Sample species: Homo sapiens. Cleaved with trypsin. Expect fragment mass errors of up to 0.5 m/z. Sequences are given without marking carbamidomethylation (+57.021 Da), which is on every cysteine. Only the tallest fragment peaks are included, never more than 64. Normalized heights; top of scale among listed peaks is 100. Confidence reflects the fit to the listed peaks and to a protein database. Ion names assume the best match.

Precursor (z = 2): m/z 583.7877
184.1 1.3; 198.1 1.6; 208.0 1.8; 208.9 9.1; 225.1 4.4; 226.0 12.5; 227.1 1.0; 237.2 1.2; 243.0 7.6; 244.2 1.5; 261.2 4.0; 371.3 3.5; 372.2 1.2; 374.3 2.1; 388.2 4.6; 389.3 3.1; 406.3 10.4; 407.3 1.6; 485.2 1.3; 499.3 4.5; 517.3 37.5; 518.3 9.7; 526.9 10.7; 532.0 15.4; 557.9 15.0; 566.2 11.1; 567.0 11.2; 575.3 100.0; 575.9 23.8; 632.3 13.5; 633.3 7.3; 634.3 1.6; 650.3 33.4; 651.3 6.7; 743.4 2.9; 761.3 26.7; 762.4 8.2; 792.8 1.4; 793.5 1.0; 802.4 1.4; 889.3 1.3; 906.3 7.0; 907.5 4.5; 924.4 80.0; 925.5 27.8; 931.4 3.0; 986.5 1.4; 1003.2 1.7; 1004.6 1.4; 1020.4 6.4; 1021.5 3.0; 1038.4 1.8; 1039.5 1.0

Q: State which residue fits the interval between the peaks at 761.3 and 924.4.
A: The residue mass of tyrosine (Y) is 163.1, which matches the gap of 163.1.

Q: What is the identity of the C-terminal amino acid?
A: Lysine (K).

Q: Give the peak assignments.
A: 261.2 -> y2 +NK, 374.3 -> y3 +I, 517.3 -> y4 +E(+14.02), 632.3 -> y5 +D, 761.3 -> y6 +E, 924.4 -> y7 +Y, 526.9 -> y8^2 +K, 406.3 -> b3 +NKY, 650.3 -> b5 +ED, 1020.4 -> b8 +E(+14.02)IN, 499.3 -> y4-H2O, 743.4 -> y6-H2O, 225.1 -> b2-H2O, 226.0 -> b2-NH3, 388.2 -> b3-H2O, 407.3 -> b3 M+1, 518.3 -> y4 M+1, 651.3 -> b5 M+1, 762.4 -> y6 M+1, 925.5 -> y7 M+1, 1021.5 -> b8 M+1

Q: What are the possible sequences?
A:
1) NKYEDE(+14.02)INK [very likely]